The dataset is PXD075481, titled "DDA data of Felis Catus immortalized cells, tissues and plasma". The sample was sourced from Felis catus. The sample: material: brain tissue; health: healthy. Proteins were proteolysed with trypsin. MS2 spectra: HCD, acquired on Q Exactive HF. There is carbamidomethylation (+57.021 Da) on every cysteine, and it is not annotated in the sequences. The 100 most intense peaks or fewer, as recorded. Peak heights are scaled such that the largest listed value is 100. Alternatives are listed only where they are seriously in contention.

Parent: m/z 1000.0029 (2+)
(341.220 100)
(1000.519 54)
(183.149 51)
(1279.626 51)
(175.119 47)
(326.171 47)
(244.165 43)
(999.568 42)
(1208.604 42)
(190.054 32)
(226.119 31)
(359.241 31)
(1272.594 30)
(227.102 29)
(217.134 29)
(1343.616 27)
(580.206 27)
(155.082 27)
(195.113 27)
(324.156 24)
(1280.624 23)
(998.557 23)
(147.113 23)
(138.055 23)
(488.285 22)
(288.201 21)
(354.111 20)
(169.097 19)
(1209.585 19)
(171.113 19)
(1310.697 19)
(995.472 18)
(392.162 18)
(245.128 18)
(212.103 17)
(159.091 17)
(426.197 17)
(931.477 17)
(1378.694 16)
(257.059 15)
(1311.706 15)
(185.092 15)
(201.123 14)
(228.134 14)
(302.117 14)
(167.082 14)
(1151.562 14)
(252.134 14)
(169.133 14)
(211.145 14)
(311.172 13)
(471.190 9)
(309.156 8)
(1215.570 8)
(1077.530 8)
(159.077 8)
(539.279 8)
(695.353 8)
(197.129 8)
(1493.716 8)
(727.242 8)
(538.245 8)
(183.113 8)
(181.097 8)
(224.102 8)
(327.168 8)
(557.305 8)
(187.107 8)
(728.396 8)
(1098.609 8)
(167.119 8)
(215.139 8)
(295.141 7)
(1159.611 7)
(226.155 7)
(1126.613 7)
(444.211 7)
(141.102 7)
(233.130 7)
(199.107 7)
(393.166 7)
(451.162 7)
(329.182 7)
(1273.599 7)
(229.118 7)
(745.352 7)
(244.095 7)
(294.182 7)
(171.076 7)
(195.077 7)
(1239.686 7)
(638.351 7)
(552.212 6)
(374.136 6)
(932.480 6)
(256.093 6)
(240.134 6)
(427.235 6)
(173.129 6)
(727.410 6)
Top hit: IGLGTDVAGGYSSSM[Oxidation]LDAIR
How sure: probable, 90%
Modifications: oxidation on M15
Formula: C84H139N23O31S
Calculated mass: 1997.9728 Da
Error: +9.2 ppm
Matched intensity: 27%
Protein match: Guanine deaminase (GDA, A0ABI7ZYE9)
Protein positions: 325-344
Precursor neutral mass: 1997.991 Da
Residues whose order the peaks leave open: I1-G2, L3-G4, T5-V7, G10-Y11, S12-D17
Fragment annotation:
y1: 175.12
y2: 288.20
y3: 359.24
y9: 995.47
y11: 1215.57
y12: 1272.59
y13: 1343.62
b2: 171.11
b4: 341.22
b8: 727.41
y13-64: 1279.63
y14-64: 1378.69
y15-64: 1493.72
b6-18: 539.28
b7-18: 638.35
internal GLG: 228.13
internal GLGT: 329.18
y12 isotope: 1273.60
y13-64 isotope: 1280.62